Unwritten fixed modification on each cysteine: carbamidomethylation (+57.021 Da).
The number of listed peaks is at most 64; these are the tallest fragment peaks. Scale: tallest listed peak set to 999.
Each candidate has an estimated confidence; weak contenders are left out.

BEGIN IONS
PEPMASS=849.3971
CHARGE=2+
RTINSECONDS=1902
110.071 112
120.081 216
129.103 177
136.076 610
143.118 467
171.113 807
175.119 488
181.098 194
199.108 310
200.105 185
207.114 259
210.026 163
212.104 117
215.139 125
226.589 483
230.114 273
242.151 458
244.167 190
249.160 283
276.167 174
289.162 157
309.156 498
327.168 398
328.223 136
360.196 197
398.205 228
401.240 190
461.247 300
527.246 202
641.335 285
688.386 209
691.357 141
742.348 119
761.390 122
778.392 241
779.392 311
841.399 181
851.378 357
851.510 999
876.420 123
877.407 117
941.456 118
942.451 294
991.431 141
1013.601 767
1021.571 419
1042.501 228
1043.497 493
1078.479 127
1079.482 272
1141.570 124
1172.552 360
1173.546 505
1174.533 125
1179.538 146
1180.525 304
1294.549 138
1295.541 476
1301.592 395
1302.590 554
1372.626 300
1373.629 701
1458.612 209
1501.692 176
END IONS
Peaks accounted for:
  175.119 y1 +R
  289.162 y2 +N
  360.196 y3 +A
  461.247 y4 +T
  691.357 y6 +MV
  778.392 y7 +S
  941.456 y8 +Y
  1042.501 y9 +T
  199.108 b2 +PT
  327.168 b3 +Q
  398.205 b4 +A
  527.246 b5 +E
  181.098 b2-H2O
  309.156 b3-H2O
  171.113 a2
  136.076 immonium Y
Best match: PTQAEETYSMVTANR - secure, 99%
Modifications: none; Formula: C70H112N20O27S; Explained intensity: 27%; Bonds covered: 12 of 14; Protein: Photosystem II D2 protein (psbD, P56761); Organism: Arabidopsis thaliana; Precursor neutral mass: 1696.780 Da; Cleavage: one end was not made by the enzyme; Residues the ladder does not order: P1-T2, M10-V11

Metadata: Source species: Arabidopsis thaliana. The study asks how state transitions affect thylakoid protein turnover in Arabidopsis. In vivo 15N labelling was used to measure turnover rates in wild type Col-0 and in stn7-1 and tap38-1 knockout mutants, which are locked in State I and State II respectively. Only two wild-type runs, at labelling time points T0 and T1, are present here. Conditions of this sample: strain: Col-0; genotype: wild type; treatment: 15N metabolic labelling. Enzymatic digestion was performed using trypsin. Recorded with HCD fragmentation (instrument: Orbitrap Exploris 240).